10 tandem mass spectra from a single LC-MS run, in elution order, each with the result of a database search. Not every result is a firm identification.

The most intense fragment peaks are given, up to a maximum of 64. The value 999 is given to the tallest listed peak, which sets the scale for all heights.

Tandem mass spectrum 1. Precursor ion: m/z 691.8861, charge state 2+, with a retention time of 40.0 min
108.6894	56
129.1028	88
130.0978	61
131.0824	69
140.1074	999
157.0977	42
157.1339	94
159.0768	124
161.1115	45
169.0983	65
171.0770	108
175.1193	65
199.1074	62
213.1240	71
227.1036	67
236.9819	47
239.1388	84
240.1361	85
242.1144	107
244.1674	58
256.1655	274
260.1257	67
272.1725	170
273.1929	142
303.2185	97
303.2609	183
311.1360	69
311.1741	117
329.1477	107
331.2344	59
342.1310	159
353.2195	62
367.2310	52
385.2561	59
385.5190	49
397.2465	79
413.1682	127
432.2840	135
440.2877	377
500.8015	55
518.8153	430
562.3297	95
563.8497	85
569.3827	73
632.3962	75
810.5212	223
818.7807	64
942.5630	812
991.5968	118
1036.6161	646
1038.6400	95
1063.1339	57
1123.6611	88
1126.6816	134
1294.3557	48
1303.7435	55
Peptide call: SATSPEGK[+56.0262]K[+56.0262]LPR
Chance of being right: 0.90
Molecular formula: C60H103N17O20 | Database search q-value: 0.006 | Protein's organism: Homo sapiens | Measured neutral mass: 1381.758 Da
Fragment ions: a2 = 131.0824 | b2 = 159.0768 | y1 = 175.1193 | b3-18 = 242.1144 | b3 = 260.1257 | y2 = 272.1725 | b4-18 = 329.1477 | y3 = 385.2561 | y6-17^2 = 397.2465 | y8^2 = 518.8153 | y9^2 = 562.3297 | y4 = 569.3827 | y6 = 810.5212 | y8 = 1036.6161 | y9 = 1123.6611

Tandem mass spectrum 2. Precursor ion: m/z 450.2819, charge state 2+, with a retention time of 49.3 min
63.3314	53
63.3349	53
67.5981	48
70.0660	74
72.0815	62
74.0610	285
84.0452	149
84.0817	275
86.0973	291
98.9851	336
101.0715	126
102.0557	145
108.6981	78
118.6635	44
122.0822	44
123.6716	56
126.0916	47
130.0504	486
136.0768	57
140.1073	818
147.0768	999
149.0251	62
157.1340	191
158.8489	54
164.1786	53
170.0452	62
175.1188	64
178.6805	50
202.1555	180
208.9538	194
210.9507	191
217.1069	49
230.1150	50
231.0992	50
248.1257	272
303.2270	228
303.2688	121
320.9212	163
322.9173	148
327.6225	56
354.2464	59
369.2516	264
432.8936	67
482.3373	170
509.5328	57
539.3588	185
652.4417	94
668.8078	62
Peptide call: K[+56.0262]K[+56.0262]LGLTQ
Chance of being right: 0.75
Lower-ranked matches: [+56.0262]-KK[+56.0262]LGLTQ (0.15)
The site of the modification is ambiguous.
Protein's organism: Homo sapiens | Measured neutral mass: 898.549 Da
Fragment ions (best match): immonium T = 74.0610 | immonium Q-17 = 84.0452 | immonium L/I = 86.0973 | immonium Q = 101.0715 | y1-17 = 130.0504 | y1 = 147.0768 | a1 = 157.1340 | y2-18 = 230.1150 | y2-17 = 231.0992 | y2 = 248.1257 | b2 = 369.2516 | b3 = 482.3373 | b4 = 539.3588 | b5 = 652.4417

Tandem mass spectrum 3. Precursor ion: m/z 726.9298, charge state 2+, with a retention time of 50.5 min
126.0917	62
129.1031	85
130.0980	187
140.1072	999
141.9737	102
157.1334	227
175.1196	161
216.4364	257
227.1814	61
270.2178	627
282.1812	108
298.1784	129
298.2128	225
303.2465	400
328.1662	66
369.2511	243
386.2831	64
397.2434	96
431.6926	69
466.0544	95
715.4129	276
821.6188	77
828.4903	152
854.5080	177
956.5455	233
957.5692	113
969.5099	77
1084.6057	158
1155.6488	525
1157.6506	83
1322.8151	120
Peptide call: K[+56.0262]LAQQIK[+56.0262]QEVR
Chance of being right: 0.90
Molecular formula: C64H113N19O19 | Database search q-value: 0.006 | Protein's organism: Homo sapiens | Measured neutral mass: 1451.845 Da
Fragment ions: a1 = 157.1334 | y1 = 175.1196 | a2 = 270.2178 | b2 = 298.2128 | b3 = 369.2511 | y5 = 715.4129 | y6 = 828.4903 | y7 = 956.5455 | y8 = 1084.6057 | y9 = 1155.6488

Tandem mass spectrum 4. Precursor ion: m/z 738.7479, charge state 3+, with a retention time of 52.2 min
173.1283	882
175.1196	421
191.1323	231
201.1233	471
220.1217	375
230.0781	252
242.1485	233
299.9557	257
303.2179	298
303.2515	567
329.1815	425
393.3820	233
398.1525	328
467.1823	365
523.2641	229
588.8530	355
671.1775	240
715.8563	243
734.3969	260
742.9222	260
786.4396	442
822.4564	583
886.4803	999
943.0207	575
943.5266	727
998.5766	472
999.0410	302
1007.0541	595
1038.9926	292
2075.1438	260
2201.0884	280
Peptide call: TVQIEASTVEIEERGVK[+56.0262]LR selected as M+1
Chance of being right: 0.40
Lower-ranked matches: anything else (0.60)
Measured neutral mass: 2213.222 Da (M+1 peak)
Fragment ions: a2 = 173.1283 | y1 = 175.1196 | b2 = 201.1233 | int. QI = 242.1485 | b3 = 329.1815 | y12^2 = 742.9222 | y13^2 = 786.4396 | y15^2 = 886.4803 | y16^2 = 943.0207 | y16^2 iso1 = 943.5266 | y17^2 = 1007.0541

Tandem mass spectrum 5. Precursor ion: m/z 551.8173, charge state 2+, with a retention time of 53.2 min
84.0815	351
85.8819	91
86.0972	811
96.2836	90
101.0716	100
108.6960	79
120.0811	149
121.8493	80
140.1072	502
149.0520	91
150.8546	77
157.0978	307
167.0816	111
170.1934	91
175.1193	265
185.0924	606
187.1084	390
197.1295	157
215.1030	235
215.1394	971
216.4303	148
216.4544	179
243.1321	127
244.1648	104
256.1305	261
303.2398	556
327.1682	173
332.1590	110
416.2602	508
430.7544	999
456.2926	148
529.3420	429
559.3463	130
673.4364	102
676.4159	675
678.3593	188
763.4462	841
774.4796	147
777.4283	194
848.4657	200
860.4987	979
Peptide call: ELPSFLGK[+56.0262]R
Chance of being right: 0.90
Molecular formula: C51H83N13O14 | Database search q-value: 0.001 | Protein's organism: Homo sapiens | Measured neutral mass: 1101.620 Da
Fragment ions: immonium L/I = 86.0972 | immonium F = 120.0811 | int. PS-28 = 157.0978 | int. PS-18 = 167.0816 | y1 = 175.1193 | int. PS = 185.0924 | a2 = 215.1394 | b2 = 243.1321 | int. PSF = 332.1590 | y3 = 416.2602 | y7^2 = 430.7544 | y4 = 529.3420 | y5 = 676.4159 | y6 = 763.4462 | y7 = 860.4987

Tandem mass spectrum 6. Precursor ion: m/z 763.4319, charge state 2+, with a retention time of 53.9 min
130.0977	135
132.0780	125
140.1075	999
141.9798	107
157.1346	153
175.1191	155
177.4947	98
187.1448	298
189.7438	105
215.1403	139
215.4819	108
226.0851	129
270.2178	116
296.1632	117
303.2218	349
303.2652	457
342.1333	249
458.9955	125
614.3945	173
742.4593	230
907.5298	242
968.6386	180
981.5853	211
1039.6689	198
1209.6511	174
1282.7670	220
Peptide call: NQNEALLQAIK[+56.0262]AR selected as M+1
Chance of being right: 0.90
Molecular formula: C65H113N21O21 | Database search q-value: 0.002 | Protein's organism: Homo sapiens | Measured neutral mass: 1524.849 Da (M+1 peak)
Fragment ions: y1 = 175.1191 | b2-17 = 226.0851 | y5 = 614.3945 | y6 = 742.4593 | y8 = 968.6386 | y9 = 1039.6689 | y11 = 1282.7670

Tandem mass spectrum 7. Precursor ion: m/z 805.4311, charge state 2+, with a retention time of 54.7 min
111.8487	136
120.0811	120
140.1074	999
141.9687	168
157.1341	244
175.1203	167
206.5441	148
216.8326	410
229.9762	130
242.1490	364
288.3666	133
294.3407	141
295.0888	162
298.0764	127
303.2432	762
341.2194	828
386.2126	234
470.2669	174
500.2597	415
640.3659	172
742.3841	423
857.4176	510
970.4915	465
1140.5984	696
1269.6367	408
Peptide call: K[+56.0262]GVEGLIDIENPNR
Chance of being right: 0.85
Lower-ranked matches: [+56.0262]-KGVEGLIDIENPNR (0.05)
The site of the modification is ambiguous.
Molecular formula: C69H116N20O24 | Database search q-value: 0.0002 | Protein's organism: Homo sapiens | Measured neutral mass: 1608.848 Da
Fragment ions (best match): a1 = 157.1341 | y1 = 175.1203 | b2 = 242.1490 | b3 = 341.2194 | y3 = 386.2126 | b4 = 470.2669 | y4 = 500.2597 | b6 = 640.3659 | y6 = 742.3841 | y7 = 857.4176 | y8 = 970.4915 | y10 = 1140.5984 | y11 = 1269.6367

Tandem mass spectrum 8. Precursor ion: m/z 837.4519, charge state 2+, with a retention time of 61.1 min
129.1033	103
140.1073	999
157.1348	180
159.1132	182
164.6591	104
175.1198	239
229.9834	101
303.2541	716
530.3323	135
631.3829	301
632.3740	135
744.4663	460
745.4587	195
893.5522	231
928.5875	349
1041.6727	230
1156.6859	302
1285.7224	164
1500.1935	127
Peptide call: VSSDEDLK[+56.0262]LTELLR
Chance of being right: 0.90
Molecular formula: C72H124N18O27 | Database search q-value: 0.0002 | Protein's organism: Homo sapiens | Measured neutral mass: 1672.889 Da
Fragment ions: a2 = 159.1132 | y1 = 175.1198 | y4 = 530.3323 | y5 = 631.3829 | y6 = 744.4663 | y7 = 928.5875 | y8 = 1041.6727

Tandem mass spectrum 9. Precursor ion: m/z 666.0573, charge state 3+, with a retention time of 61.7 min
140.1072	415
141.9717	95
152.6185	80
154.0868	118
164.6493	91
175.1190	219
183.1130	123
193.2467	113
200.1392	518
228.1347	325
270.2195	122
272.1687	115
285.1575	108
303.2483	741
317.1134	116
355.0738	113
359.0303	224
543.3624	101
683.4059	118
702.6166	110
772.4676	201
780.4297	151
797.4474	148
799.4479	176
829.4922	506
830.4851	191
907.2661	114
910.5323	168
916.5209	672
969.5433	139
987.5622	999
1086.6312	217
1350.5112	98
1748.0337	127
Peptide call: NLTALGLNLVASGGTAK[+56.0262]ALR
Chance of being right: 0.90
Molecular formula: C87H154N26O27 | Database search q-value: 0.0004 | Protein's organism: Homo sapiens | Measured neutral mass: 1995.150 Da
Fragment ions: y1 = 175.1190 | a2 = 200.1392 | b2 = 228.1347 | int. GLN = 285.1575 | y4 = 543.3624 | b7 = 683.4059 | y7 = 772.4676 | b8-17 = 780.4297 | b8 = 797.4474 | y8 = 829.4922 | b9 = 910.5323 | y9 = 916.5209 | y10-18 = 969.5433 | y10 = 987.5622 | y11 = 1086.6312

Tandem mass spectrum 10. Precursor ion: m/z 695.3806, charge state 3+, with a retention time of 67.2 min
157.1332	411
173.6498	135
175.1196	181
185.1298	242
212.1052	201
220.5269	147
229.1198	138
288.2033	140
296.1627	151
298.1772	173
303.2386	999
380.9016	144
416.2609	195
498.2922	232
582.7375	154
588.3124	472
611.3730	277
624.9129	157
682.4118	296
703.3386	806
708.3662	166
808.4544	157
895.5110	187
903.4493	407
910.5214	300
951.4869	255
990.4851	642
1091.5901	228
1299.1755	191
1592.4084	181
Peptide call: AIEK[+56.0262]LAVEALSSLDGDLAGR
Chance of being right: 0.90
Molecular formula: C90H154N24O32 | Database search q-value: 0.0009 | Protein's organism: Homo sapiens | Measured neutral mass: 2083.120 Da
Fragment ions: a2 = 157.1332 | y1 = 175.1196 | b2 = 185.1298 | int. VE = 229.1198 | b3-18 = 296.1627 | y4 = 416.2609 | b4 = 498.2922 | y6 = 588.3124 | b5 = 611.3730 | b6 = 682.4118 | y7 = 703.3386 | y9 = 903.4493 | b8 = 910.5214 | y10 = 990.4851

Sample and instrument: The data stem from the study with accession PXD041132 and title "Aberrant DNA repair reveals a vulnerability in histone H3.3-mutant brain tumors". The sample analysed here came from Homo sapiens. Sample conditions: run type: blank. Protease: trypsin. Instrument: Q Exactive HF (fragmentation by HCD).